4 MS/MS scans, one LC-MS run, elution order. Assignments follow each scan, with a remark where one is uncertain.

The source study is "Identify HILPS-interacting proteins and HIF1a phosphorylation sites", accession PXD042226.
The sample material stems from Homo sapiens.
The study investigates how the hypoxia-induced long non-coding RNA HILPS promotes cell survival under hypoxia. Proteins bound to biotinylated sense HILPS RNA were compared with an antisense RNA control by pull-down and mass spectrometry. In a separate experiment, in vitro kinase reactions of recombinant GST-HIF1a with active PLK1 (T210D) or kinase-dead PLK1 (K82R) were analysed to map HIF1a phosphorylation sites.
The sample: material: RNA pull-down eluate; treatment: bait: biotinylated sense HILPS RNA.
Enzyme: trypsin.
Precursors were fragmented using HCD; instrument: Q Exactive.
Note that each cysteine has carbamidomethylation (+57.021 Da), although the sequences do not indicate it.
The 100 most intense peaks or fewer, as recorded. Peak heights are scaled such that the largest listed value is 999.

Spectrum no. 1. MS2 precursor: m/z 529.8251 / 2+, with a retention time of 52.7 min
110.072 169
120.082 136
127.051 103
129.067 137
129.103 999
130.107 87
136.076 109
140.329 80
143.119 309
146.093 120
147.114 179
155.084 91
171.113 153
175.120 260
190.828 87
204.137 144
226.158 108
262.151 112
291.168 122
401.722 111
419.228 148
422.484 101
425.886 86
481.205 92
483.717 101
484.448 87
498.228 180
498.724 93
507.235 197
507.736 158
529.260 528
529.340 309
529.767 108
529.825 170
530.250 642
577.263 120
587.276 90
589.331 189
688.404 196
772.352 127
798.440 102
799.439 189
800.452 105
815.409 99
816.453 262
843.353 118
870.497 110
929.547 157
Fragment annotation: 147.114 [y1+], 204.137 [y2+], 291.168 [y3+], 419.228 [y5+], 589.331 [y7+], 688.404 [y8+], 929.547 [y10+], 129.103 [y1-H2O+], 799.439 [y9-NH3+], 130.107 [y1-H2O+ M+1]
Candidates, best first:
- KIQVGLGASGK via the M+1 peak	confident

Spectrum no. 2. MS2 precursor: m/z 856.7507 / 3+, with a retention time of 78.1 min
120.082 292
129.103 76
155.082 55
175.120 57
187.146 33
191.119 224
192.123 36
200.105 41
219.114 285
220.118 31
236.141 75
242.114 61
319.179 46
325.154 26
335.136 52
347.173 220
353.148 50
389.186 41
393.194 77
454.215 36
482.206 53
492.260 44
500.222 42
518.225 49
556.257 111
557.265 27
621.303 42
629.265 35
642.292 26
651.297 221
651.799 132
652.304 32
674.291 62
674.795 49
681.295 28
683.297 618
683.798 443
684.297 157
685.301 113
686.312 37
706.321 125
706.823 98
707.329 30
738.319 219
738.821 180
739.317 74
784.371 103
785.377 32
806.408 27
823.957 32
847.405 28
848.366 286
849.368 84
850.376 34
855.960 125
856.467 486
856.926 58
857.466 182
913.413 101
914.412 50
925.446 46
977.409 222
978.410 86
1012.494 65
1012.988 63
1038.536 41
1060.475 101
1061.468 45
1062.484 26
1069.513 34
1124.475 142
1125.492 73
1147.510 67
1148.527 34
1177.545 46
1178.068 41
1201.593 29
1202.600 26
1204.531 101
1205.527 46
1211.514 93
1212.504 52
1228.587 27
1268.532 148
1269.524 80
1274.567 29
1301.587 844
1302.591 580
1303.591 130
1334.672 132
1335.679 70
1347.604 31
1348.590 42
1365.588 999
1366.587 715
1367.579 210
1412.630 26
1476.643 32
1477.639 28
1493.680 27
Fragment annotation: 175.120 [y1+], 806.408 [y6+], 1334.672 [y12+], 1012.494 [y18++], 1069.513 [y19++], 1177.545 [y21++], 187.146 [a2+], 120.082 [F immonium], 1012.988 [y18++ M+1], 1335.679 [y12+ M+1]
Candidates, best first:
- ITSENP(ox)DEGFKPSSGTVQELNFR	doubtful

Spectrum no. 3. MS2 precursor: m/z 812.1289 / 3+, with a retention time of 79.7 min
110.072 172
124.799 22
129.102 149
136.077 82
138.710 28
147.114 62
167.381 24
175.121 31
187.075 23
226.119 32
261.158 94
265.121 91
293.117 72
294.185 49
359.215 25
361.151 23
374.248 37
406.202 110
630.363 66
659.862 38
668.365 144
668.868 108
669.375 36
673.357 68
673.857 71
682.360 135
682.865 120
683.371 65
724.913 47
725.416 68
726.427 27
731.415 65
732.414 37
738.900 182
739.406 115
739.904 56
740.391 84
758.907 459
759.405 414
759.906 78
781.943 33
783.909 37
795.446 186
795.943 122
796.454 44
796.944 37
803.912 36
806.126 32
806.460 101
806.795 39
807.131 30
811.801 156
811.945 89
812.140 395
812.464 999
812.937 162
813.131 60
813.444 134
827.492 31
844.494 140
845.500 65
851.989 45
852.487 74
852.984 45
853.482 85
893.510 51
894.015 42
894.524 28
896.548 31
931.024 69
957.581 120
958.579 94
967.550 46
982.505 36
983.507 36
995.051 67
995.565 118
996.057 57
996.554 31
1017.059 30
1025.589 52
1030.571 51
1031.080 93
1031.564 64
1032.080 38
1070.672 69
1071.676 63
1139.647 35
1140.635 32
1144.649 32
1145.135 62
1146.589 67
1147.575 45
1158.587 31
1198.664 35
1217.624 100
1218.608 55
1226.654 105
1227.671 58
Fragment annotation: 147.114 [y1+], 261.158 [y2+], 374.248 [y3+], 630.363 [y7+], 731.415 [y8+], 844.494 [y9+], 957.581 [y10+], 1070.672 [y11+], 896.548 [b8+], 1025.589 [b9+], 1226.654 [b11+], 682.360 [b12++], 738.900 [b13++], 795.446 [b14++], 851.989 [b15++], 931.024 [b17++], 995.051 [b19++], 1030.571 [b20++], 129.102 [y1-H2O+], 673.357 [b12-H2O++], 673.857 [b12-NH3++], 893.510 [b16-H2O++], 1198.664 [a11+], 806.126 [parent-NH3+++], 811.801 [parent+++], 110.072 [H immonium], 682.865 [b12++ M+1], 683.371 [b12++ M+2], 732.414 [y8+ M+1], 739.406 [b13++ M+1], 739.904 [b13++ M+2], 795.943 [b14++ M+1], 806.460 [parent-NH3+++ M+1], 806.795 [parent-NH3+++ M+2], 807.131 [parent-NH3+++ M+3], 812.140 [parent+++ M+1], 845.500 [y9+ M+1], 852.487 [b15++ M+1], 852.984 [b15++ M+2], 853.482 [b15++ M+3], 894.015 [b16-H2O++ M+1], 894.524 [b16-H2O++ M+2], 958.579 [y10+ M+1], 1031.080 [b20++ M+1], 1071.676 [y11+ M+1]
Candidates, best first:
- LGQRTIQVENSHLILTGAGALNK via the M+1 peak	confident

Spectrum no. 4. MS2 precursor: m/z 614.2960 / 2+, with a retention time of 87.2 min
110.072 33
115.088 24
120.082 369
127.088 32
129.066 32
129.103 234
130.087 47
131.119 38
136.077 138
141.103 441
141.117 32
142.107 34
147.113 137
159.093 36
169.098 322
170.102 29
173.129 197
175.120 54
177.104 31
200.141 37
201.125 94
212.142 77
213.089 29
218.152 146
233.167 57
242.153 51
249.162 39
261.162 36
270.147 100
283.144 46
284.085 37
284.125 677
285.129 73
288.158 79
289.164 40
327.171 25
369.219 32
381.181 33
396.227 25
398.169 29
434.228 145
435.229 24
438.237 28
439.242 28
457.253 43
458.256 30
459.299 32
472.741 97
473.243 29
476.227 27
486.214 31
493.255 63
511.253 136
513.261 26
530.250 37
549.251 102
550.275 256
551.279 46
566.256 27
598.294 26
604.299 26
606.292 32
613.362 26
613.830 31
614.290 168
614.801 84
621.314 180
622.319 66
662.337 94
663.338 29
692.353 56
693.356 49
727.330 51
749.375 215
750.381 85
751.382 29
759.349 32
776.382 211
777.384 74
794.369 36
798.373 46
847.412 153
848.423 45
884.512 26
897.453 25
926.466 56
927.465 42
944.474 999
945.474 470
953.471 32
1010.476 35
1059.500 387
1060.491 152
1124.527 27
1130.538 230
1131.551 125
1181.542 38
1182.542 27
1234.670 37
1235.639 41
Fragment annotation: 147.113 [y1+], 218.152 [y2+], 434.228 [y4+], 549.251 [y5+], 662.337 [y6+], 776.382 [y7+], 847.412 [y8+], 944.474 [y9+], 472.741 [y9++], 1059.500 [y10+], 530.250 [y10++], 1130.538 [y11+], 169.098 [b2+], 284.125 [b3+], 381.181 [b4+], 566.256 [b6+], 794.369 [b8+], 129.103 [y1-H2O+], 130.087 [y1-NH3+], 200.141 [y2-H2O+], 201.125 [y2-NH3+], 759.349 [y7-NH3+], 926.466 [y9-H2O+], 141.103 [a2+], 213.089 [internal DP], 396.227 [internal PANL], 398.169 [internal DPAN], 511.253 [internal PANLD], 142.107 [a2+ M+1], 170.102 [b2+ M+1], 285.129 [b3+ M+1], 435.229 [y4+ M+1], 473.243 [y9++ M+1], 663.338 [y6+ M+1], 777.384 [y7+ M+1], 848.423 [y8+ M+1], 927.465 [y9-H2O+ M+1], 945.474 [y9+ M+1], 1131.551 [y11+ M+1]
Candidates, best first:
- PADPANLDSEAK	confident